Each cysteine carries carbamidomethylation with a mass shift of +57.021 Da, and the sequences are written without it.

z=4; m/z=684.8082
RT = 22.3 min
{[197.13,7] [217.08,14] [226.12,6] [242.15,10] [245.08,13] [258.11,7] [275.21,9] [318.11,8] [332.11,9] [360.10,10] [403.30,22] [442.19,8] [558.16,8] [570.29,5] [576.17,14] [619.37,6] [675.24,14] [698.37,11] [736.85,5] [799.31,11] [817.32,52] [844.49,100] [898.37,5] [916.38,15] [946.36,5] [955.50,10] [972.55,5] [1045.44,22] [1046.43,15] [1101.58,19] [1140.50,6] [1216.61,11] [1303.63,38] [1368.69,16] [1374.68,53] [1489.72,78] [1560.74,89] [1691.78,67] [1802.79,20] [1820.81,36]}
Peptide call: AAVSEDEDVEMADASDEQPQTDKKK (99%)
Elemental formula: C110H178N30O49S
Theoretical neutral mass: 2735.2080 Da
Precursor error: -1.6 ppm
Source protein: PWWP domain-containing protein (SMACR_04341, A0A8S9A1I4)
Location: 323-347
Observed mass: 2735.204 Da
Order not fixed by the main ion series: A1-V3, S4-D8, P19-Q20, T21-D22
Ion assignments:
275.21 → y2+ +KK
403.30 → y3+ +K
619.37 → y5+ +TD
844.49 → y7+ +PQ
972.55 → y8+ +Q
1101.58 → y9+ +E
1216.61 → y10+ +D
1303.63 → y11+ +S
1374.68 → y12+ +A
1489.72 → y13+ +D
1560.74 → y14+ +A
1691.78 → y15+ +M
1820.81 → y16+ +E
242.15 → b3+ +AAV
817.32 → b8+
916.38 → b9+ +V
1045.44 → b10+ +E
955.50 → y8-NH3+
736.85 → y13-NH3++
1802.79 → y16-H2O+
799.31 → b8-H2O+
898.37 → b9-H2O+
217.08 → SE internal
226.12 → QP internal
245.08 → ED internal
258.11 → EQ internal
318.11 → MAD internal
332.11 → SED internal
360.10 → DED internal
442.19 → PQTD internal
570.29 → PQTDK internal

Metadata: The sample was prepared from Sordaria macrospora. Sample details: strain: R19027 (wild type); genotype: wild type; genome: PRJNA391581; material: mycelium; time: 7 days; medium: BMM liquid medium; method: trypsin digestion, pH 8. Cleavage enzyme: trypsin.